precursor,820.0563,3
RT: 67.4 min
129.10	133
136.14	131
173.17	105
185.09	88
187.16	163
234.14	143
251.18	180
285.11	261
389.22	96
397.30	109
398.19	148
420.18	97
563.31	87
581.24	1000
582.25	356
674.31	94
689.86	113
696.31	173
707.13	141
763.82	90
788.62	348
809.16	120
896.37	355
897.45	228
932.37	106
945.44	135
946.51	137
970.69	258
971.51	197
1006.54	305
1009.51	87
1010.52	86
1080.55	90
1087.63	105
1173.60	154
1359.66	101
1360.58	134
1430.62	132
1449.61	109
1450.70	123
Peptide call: LGNYAGAVRDCEEAISIDPSYSK (confidence 90%)
Cleavages seen: 9 of 22
Residues whose order the peaks leave open: L1-N3, Y4-A5, G6-E13, S16-I17, P19-S20, S22-K23
Matched peaks: y5 = 581.24, y5+i = 582.25, y8 = 896.37, b3 = 285.11, y18^2 = 970.69, y8+i = 897.45, y6 = 696.31, y2 = 234.14, b13-H2O = 1360.58, y1-H2O = 129.10, immonium Y = 136.14, b14+i = 1450.70, b13^2 = 689.86, b14 = 1449.61, y3 = 397.30, y20^2 = 1087.63, a4 = 420.18, y10 = 1080.55, y9 = 1009.51, y5-H2O = 563.31

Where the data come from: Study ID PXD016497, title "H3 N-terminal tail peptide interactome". Species of origin: Xenopus laevis. Proteolysis: trypsin. Fragment spectra were generated by HCD and measured on Orbitrap Fusion. MS2 resolution: low (0.5 m/z tolerance).